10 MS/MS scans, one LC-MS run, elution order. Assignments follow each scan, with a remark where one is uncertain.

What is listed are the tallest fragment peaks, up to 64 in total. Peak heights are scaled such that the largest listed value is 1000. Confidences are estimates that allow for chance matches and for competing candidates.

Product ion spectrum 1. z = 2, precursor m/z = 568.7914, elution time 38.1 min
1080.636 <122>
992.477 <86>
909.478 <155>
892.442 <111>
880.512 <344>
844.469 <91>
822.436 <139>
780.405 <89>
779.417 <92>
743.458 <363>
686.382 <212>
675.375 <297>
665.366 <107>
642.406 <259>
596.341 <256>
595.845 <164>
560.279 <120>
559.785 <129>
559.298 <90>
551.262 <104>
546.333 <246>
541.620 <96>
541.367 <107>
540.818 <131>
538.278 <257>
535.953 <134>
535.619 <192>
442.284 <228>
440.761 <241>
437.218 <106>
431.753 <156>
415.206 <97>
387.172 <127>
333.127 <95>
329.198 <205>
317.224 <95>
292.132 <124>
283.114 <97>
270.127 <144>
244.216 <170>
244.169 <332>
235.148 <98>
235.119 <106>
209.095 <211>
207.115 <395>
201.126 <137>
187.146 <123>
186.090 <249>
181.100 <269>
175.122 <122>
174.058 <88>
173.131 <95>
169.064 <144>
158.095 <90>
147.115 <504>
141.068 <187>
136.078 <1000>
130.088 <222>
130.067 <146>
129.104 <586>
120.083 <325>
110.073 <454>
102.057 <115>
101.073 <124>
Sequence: EPSFETQGIK as its M+1 isotope (99%)
Formula: C50H78N12O18
Peak annotations: y1 (147.115), y3 (317.224), y5 (546.333), y6 (675.375), y7 (822.436), y8 (909.478), y1-H2O (129.104), y1-NH3 (130.088), y8-NH3 (892.442), b2-H2O (209.095), a1 (102.057), prec-NH3²⁺ (559.785), imm. Q (101.073), imm. F (120.083)

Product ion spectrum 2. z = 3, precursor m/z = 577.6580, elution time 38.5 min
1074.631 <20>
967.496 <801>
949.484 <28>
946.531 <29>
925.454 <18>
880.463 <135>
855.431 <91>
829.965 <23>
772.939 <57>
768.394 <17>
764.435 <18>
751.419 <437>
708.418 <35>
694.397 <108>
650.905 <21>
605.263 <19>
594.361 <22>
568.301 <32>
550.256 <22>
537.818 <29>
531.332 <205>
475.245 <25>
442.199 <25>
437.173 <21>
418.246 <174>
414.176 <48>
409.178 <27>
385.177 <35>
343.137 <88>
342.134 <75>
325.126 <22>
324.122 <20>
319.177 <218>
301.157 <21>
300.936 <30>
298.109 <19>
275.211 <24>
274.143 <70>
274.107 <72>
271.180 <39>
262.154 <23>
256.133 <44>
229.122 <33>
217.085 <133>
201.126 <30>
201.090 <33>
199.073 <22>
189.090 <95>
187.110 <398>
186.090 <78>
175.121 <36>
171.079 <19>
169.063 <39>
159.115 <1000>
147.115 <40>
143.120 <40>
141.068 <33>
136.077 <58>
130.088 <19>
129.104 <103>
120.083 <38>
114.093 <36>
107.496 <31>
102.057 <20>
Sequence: ANEDLIKESNEIVKK as its M+1 isotope (90%)
Formula: C74H128N20O27
Peak annotations: y1 (147.115), y2 (275.211), y8 (946.531), y9 (1074.631), y9²⁺ (537.818), y10²⁺ (594.361), y11²⁺ (650.905), y12²⁺ (708.418), y13²⁺ (772.939), y14²⁺ (829.965), b2 (186.090), y1-H2O (129.104), y1-NH3 (130.088), y13-NH3²⁺ (764.435), b2-NH3 (169.063), b3-NH3 (298.109), imm. E (102.057)

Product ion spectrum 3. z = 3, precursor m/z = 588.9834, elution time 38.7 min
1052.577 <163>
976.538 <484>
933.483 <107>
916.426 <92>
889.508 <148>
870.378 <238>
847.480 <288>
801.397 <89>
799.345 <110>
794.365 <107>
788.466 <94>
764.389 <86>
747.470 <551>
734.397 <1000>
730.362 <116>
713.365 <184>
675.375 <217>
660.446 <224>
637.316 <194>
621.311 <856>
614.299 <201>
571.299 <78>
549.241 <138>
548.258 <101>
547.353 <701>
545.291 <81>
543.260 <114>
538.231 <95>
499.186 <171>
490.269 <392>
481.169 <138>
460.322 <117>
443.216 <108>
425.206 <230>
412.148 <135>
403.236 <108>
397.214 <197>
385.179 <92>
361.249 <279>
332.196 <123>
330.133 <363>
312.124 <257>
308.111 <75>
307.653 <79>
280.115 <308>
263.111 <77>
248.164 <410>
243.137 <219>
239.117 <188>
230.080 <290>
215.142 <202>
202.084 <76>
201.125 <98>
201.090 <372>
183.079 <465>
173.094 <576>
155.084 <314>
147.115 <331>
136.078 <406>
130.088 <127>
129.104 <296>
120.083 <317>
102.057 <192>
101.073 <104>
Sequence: KN[Deamidated]GQNAVYTIDIDGKK (80%) or KNGQN[Deamidated]AVYTIDIDGKK (10%)
Positional isomers that this scan does not fully resolve.
Peak annotations for the first candidate: y1 (147.115), y6 (675.375), y7 (788.466), y8 (889.508), y9 (1052.577), b5 (543.260), b6 (614.299), b6²⁺ (307.653), b7 (713.365), y1-H2O (129.104), y1-NH3 (130.088), b15-NH3²⁺ (801.397), imm. Q (101.073), imm. Y (136.078)

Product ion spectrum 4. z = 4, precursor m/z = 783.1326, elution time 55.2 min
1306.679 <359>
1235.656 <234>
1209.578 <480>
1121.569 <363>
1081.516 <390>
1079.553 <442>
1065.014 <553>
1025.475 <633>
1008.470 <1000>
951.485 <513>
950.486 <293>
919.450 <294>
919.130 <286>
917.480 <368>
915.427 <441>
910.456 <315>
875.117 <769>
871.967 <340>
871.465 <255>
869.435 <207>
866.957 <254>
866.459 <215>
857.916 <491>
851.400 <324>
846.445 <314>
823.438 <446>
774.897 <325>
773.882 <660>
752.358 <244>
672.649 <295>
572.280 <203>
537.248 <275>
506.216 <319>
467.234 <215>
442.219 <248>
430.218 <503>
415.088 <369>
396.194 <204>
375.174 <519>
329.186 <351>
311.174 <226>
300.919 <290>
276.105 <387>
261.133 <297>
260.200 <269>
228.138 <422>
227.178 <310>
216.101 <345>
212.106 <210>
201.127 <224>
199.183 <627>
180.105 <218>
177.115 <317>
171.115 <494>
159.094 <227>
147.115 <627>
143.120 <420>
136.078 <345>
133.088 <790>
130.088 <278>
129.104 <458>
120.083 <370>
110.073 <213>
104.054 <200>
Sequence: VGAM[Oxidation]MPN[Deamidated]GLLIWDGELRGEPSHGMIC[Carbamidomethyl]SGK (85%)
Formula: C133H213N37O42S4
Error: +14.7 ppm
Peak annotations: y1 (147.115), y7 (752.358), y10²⁺ (537.248), y16²⁺ (857.916), y16³⁺ (572.280), y17²⁺ (915.427), y18²⁺ (1008.470), y18³⁺ (672.649), y19²⁺ (1065.014), b3 (228.138), b4 (375.174), b5 (506.216), y1-NH3 (130.088), b4-CH4SO (311.174), b5-CH4SO (442.219), b23-NH3²⁺ (1209.578), a2 (129.104), internal-GAM[Oxidation] (276.105), imm. M (104.054), imm. H (110.073), imm. W (159.094)

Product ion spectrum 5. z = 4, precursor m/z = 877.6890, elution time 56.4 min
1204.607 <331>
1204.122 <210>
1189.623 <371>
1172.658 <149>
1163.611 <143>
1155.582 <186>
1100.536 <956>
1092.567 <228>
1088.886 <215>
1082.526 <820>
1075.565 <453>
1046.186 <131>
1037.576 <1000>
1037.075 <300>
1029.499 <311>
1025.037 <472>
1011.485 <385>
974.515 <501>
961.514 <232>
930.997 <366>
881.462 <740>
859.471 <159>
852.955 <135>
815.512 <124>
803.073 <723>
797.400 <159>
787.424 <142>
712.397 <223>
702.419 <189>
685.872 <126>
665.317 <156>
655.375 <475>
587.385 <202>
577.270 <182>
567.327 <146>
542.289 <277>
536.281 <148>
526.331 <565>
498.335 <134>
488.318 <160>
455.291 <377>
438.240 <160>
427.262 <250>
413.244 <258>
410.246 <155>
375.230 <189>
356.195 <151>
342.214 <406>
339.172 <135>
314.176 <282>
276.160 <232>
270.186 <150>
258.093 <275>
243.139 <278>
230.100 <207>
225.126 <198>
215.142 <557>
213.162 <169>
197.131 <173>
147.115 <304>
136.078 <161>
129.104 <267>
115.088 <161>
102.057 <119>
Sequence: ELEELRGSDAPC[Carbamidomethyl]TTSVGMDASKEDLIDVLVEK as its M+1 isotope (99%)
Formula: C146H244N38O57S2
Peak annotations: y1 (147.115), y2 (276.160), y3 (375.230), y4 (488.318), y5 (587.385), y6 (702.419), y10 (1172.658), y14²⁺ (787.424), y15²⁺ (852.955), y16²⁺ (881.462), y17²⁺ (930.997), y18²⁺ (974.515), y19²⁺ (1025.037), y20²⁺ (1075.565), y21²⁺ (1155.582), y22³⁺ (803.073), b2 (243.139), b9 (1029.499), b10 (1100.536), y1-H2O (129.104), b2-H2O (225.126), b9-H2O (1011.485), b10-H2O (1082.526), a1 (102.057), a2 (215.142), internal-VL (213.162), internal-PC[Carbamidomethyl]-CO (230.100), internal-PC[Carbamidomethyl] (258.093), internal-DVLV (427.262)

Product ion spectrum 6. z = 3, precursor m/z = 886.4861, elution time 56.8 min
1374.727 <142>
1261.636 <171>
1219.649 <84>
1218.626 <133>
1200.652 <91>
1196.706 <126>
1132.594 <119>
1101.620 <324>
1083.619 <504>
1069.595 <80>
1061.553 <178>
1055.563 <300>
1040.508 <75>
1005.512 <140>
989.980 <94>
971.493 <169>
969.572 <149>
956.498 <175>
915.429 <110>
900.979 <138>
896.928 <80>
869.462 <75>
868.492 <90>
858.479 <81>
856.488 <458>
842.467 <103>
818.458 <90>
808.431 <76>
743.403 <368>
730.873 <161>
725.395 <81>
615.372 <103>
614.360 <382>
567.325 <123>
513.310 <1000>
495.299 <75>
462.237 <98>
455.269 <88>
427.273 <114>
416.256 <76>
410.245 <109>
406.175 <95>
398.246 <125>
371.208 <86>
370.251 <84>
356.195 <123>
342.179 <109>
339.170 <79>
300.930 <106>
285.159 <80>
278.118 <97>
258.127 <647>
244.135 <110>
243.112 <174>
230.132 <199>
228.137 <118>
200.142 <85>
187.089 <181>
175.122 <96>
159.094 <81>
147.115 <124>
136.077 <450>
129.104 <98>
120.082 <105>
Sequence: AWLDENKVVYNQINLLETPPTAK as its M+1 isotope (99%)
Formula: C121H190N30O37
Peak annotations: y1 (147.115), y4 (416.256), y5 (513.310), y6 (614.360), y7 (743.403), y8 (856.488), y9 (969.572), y10 (1083.619), y11 (1196.706), b2 (258.127), b3 (371.208), b8 (956.498), b9 (1055.563), b10 (1218.626), b12²⁺ (730.873), b15²⁺ (900.979), y1-H2O (129.104), y2-H2O (200.142), y4-H2O (398.246), y5-H2O (495.299), y7-H2O (725.395), y15-NH3²⁺ (842.467), a2 (230.132), internal-IN (228.137), internal-NQ (243.112), internal-YN (278.118), internal-NQI (356.195), internal-YNQ (406.175), imm. Y (136.077), imm. W (159.094)

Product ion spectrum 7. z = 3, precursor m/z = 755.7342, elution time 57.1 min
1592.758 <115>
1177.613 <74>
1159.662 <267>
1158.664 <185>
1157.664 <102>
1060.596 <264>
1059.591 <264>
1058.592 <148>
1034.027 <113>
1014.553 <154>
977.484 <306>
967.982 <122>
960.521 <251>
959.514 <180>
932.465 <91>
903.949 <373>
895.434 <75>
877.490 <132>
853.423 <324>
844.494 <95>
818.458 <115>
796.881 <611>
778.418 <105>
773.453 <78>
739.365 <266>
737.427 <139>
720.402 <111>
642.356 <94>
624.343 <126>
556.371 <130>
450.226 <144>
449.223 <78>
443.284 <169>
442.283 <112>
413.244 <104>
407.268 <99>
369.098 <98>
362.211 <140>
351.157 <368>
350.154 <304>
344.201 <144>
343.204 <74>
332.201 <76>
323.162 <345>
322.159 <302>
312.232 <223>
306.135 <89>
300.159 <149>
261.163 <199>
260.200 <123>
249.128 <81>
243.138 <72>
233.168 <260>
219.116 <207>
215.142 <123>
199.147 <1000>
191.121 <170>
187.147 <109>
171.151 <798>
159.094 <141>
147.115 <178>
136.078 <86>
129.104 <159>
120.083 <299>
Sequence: VVIFTLN[Deamidated]GDQYHVQNEFLK (99%)
Formula: C105H157N25O31
Error: +14.6 ppm
Peak annotations: y1 (147.115), y2 (260.200), y3 (407.268), y6 (778.418), y7 (877.490), y8 (1014.553), y9 (1177.613), y12²⁺ (739.365), y13 (1592.758), y13²⁺ (796.881), y14²⁺ (853.423), y15²⁺ (903.949), y16²⁺ (977.484), y17²⁺ (1034.027), b2 (199.147), b3 (312.232), b9 (960.521), y1-H2O (129.104), y15-NH3²⁺ (895.434), a2 (171.151), internal-TL-CO (187.147), internal-TL (215.142), internal-IF-CO (233.168), internal-FT (249.128), internal-IF (261.163), internal-IFT-H2O (344.201), internal-IFT (362.211), imm. F (120.083), imm. Y (136.078)

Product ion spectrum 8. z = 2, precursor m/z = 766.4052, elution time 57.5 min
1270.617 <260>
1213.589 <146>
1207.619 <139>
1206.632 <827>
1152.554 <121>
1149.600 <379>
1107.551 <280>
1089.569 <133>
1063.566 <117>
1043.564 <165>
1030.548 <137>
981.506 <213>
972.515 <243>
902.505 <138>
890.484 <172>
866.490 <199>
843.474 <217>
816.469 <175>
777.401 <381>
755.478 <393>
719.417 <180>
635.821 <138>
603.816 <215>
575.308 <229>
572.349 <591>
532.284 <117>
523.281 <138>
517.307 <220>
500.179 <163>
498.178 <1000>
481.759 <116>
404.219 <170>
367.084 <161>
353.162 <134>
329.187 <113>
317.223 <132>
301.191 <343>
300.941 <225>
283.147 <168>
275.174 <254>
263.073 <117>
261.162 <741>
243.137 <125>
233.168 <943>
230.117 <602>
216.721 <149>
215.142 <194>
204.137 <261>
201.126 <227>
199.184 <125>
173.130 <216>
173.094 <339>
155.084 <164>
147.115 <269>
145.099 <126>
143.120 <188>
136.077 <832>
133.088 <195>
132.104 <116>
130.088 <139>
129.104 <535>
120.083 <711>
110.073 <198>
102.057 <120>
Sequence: IFYGSM[Oxidation]WLLEAGK as its M+1 isotope (90%)
Formula: C73H107N15O19S
Peak annotations: y1 (147.115), y2 (204.137), y3 (275.174), y4 (404.219), y5 (517.307), y7 (816.469), y10 (1107.551), y11 (1270.617), y11²⁺ (635.821), b2 (261.162), y1-H2O (129.104), y1-NH3 (130.088), y10-CH4SO (1043.564), y10-H2O (1089.569), y11-CH4SO (1206.632), y11-CH4SO²⁺ (603.816), a2 (233.168), imm. E (102.057), imm. F (120.083), imm. Y (136.077)

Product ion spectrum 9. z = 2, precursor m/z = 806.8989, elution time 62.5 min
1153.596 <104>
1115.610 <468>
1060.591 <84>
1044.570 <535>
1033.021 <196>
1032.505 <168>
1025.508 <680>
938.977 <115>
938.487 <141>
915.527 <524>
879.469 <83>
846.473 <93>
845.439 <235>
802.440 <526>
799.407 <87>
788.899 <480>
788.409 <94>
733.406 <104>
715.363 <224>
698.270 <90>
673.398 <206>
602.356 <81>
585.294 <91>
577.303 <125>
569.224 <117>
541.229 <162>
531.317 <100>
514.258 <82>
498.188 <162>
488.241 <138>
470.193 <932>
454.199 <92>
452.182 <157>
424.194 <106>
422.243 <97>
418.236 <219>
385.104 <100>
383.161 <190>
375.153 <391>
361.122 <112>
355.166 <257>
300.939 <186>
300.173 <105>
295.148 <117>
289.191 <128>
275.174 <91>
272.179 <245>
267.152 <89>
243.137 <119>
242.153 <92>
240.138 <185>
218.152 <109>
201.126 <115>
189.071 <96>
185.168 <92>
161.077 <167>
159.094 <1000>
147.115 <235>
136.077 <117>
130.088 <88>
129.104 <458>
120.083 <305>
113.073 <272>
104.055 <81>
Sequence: DGN[Ammonia-loss]DLAEIEAAIEAAK (70%)
Peak annotations: y1 (147.115), y2 (218.152), y3 (289.191), y4 (418.236), y5 (531.317), y6 (602.356), y7 (673.398), y8 (802.440), y9 (915.527), y10 (1044.570), y11 (1115.610), b4 (385.104), b5 (498.188), b6 (569.224), b7 (698.270), y1-H2O (129.104), y1-NH3 (130.088), y2-NH3 (201.126), a5 (470.193), a6 (541.229), internal-GN[Ammonia-loss]DL (383.161)

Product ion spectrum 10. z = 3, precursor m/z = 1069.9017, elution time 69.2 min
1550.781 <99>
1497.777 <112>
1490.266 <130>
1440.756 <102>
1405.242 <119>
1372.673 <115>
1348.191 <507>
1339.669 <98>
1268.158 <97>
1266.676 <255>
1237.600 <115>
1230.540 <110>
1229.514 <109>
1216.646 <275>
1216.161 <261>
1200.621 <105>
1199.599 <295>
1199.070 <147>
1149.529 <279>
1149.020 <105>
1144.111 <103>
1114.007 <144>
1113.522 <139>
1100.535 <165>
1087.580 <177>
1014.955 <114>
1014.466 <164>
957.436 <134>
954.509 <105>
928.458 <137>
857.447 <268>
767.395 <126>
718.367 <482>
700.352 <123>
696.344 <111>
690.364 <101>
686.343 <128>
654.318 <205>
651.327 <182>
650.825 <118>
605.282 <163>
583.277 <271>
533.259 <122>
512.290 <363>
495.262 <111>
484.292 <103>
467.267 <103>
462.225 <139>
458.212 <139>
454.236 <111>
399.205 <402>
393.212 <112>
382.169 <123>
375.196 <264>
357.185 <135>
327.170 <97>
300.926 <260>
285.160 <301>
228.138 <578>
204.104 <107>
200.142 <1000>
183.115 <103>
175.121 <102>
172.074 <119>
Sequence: NIGNIYTGSLYLSFISLLDHQPNLAAEDK as its M+1 isotope (90%)
Formula: C145H224N36O46
Peak annotations: y4 (462.225), y5 (533.259), y8 (857.447), y11 (1237.600), y14 (1550.781), y19²⁺ (1087.580), y20²⁺ (1144.111), y22²⁺ (1216.161), y23²⁺ (1266.676), y24²⁺ (1348.191), y27²⁺ (1490.266), b2 (228.138), b3 (285.160), b4 (399.205), b5 (512.290), y14-NH3²⁺ (767.395), y24-NH3²⁺ (1339.669), b4-NH3 (382.169), b5-NH3 (495.262), a2 (200.142), a5 (484.292), internal-GN (172.074), internal-PNLAA (467.267)

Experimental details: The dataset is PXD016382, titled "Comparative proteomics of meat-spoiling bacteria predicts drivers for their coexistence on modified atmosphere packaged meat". Protein cleavage by trypsin. Precursors were fragmented using HCD; instrument: Q Exactive HF-X.